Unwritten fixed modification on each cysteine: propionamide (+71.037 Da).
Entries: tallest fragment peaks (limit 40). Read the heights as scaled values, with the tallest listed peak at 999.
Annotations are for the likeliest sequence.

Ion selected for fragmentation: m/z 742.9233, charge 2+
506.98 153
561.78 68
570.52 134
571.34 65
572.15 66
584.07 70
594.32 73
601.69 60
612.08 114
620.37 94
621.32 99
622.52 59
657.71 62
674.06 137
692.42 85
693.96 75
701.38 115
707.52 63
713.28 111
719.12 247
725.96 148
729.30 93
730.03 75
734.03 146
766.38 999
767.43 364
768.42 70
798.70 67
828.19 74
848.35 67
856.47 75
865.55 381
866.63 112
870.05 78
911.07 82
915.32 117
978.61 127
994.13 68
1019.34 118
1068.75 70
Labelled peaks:
y(5) 570.52
y(7) 766.38
y(8) 865.55
y(9) 978.61
y(11)++ 612.08
b(4) 506.98
b(6) 719.12
b(8) 915.32
b(6)-H2O 701.38
b(5) or b(11)++ 620.37
p-H2O++ 734.03
y(5) 13C 571.34
y(7) 13C 767.43
y(8) 13C 866.63
Proposed peptide: FDDEIVPVPVKVK [high, 90%]
Calculated mass: 1483.8286 Da | Matched intensity: 60% | Source protein: Acetyl-CoA acetyltransferase (CPZ25_015195, A0A4V1GMA6) | Protein positions: 196-208 | Organism: Eubacterium maltosivorans | Precursor neutral mass: 1483.832 Da | Order not shown by the fragments: F1-D2, D3-E4, P7-V8, P9-K13

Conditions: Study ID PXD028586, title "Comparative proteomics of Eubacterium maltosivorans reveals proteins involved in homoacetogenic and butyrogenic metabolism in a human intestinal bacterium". Species of origin: Eubacterium maltosivorans. Cells harvested at late exponential phase; in-stage-tip preparation with DTT reduction, acrylamide alkylation, on-tip trypsin digestion on C18 membranes; nanoLC-MS/MS on an LTQ-Orbitrap XL. Recorded for this sample: material: cells; time: late exponential phase. Protease: trypsin. Fragmentation technique: CID. The fragment scans are low resolution (about ±0.5 m/z).